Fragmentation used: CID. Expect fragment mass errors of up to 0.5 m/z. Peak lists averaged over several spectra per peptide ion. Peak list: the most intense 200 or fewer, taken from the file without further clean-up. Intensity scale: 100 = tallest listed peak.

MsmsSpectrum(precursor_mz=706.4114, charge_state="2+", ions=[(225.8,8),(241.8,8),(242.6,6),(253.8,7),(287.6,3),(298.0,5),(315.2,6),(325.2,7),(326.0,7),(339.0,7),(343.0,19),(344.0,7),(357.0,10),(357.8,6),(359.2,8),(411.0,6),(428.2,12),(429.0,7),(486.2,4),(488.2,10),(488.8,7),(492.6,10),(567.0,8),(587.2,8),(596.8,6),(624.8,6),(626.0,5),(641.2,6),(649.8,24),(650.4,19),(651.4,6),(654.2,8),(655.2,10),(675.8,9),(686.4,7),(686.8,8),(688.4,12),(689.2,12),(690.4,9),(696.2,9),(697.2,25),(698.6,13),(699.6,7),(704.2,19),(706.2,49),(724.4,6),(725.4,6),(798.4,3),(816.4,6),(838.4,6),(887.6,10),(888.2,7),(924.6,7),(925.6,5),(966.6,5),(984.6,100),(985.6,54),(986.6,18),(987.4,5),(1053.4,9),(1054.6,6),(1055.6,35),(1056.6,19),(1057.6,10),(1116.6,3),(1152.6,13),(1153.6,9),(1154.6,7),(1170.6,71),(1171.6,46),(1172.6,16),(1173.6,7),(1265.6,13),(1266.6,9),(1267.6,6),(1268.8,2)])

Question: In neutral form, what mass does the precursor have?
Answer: The calculation (m/z − 1.00728) × 2 returns 1410.808 Da.

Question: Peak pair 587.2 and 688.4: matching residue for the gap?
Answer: The residue mass of threonine (T) is 101.0, which matches the gap of 101.2.

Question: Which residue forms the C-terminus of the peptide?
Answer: That is lysine (K).

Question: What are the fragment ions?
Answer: y3 = 359.2, y4 = 488.2, y5 = 587.2, y6 = 688.4, y7 = 816.4, y8 = 887.6, y9 = 984.6, y10 = 1055.6, y11 = 1170.6, y12^2 = 649.8, b4 = 428.2, b7 = 724.4, b9 = 924.6, b10 = 1053.4, b11 = 1152.6, b12 = 1265.6, y7-H2O = 798.4, y9-H2O = 966.6, precursor-H2O^2 = 697.2, b9 M+1 = 925.6, y9 M+1 = 985.6, b10 M+1 = 1054.6, y10 M+1 = 1056.6, y11 M+1 = 1171.6, b12 M+1 = 1266.6

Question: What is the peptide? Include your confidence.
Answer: IKDAPAQTVEVLK
Posterior probability: 99%

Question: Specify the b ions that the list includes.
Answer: b4, b7, b9, b10, b11 and b12.

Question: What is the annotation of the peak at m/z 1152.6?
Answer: It is b11 at m/z 1152.6: the first 11 residues (IKDAPAQTVEV), charge 1+.